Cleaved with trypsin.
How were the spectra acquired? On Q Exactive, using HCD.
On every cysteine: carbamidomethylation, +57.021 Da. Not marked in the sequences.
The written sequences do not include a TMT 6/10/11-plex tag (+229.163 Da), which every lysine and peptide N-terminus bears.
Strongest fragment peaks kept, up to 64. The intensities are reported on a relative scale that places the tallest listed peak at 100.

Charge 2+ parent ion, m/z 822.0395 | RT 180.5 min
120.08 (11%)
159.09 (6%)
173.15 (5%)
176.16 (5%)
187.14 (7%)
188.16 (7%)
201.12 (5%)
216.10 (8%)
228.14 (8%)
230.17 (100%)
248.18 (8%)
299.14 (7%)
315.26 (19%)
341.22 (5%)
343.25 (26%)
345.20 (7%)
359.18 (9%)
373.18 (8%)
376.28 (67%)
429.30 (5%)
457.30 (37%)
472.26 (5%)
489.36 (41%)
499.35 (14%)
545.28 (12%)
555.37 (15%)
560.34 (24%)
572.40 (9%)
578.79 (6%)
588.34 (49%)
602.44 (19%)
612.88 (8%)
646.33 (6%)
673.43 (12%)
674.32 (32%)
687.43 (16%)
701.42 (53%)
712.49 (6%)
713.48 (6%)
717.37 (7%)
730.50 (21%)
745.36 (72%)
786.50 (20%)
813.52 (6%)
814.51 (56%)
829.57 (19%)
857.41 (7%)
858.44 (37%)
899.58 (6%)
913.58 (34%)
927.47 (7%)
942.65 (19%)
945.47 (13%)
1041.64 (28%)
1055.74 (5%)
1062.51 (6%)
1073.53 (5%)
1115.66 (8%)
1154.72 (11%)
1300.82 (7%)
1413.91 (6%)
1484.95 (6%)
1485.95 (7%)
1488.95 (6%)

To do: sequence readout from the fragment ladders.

Neutral mass 1642.064 Da (precursor m/z 822.0395, 2+).

y fragments, read from the C-terminus, starting with one water and one proton (19.018):
y1 376.28: +357.26 = K(+229.16)
y2 489.36: +113.08 = L/I
y3 602.44: +113.08 = L/I
y4 730.50: +128.06 = Q
y5 829.57: +99.07 = V
y6 942.65: +113.08 = L/I
y7 1055.74: +113.09 = L/I
y9 1300.82: +245.08 = maybe M + N; order not shown
Step from the final y ion to the whole peptide (MH+): 342.25 = L/I with the terminal +229.16

b ladder (N-terminus first), start = proton (1.007):
b1 343.25: +342.24 = L/I with the terminal +229.16
b2 457.30: +114.05 = N
b3 588.34: +131.04 = M
b4 701.42: +113.08 = L/I
b5 814.51: +113.09 = L/I
b6 913.58: +99.07 = V
b7 1041.64: +128.06 = Q
b8 1154.72: +113.08 = L/I
Step from the last b ion to MH+ less water: 470.34 = maybe K(+229.16) + L/I; order not shown

The sequence assigned to this spectrum is LNMILVQILK, and its computed mass is 1642.062 Da. These steps cannot tell L from I.

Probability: 0.99
What each peak is:
y(1)	376.28
y(2)	489.36
y(3)	602.44
y(4)	730.50
y(5)	829.57
y(6)	942.65
y(7)	1055.74
y(9)	1300.82
b(1)	343.25
b(2)	457.30
b(3)	588.34
b(4)	701.42
b(5)	814.51
b(6)	913.58
b(7)	1041.64
b(8)	1154.72
y(4)-18	712.49
y(4)-17	713.48
a(1)	315.26
a(2)	429.30
a(3)	560.34
a(4)	673.43
precursor-17^2+	813.52
internal VQ	228.14
internal LVQ	341.22
internal NMI	359.18
internal NMIL	472.26
whole tag	230.17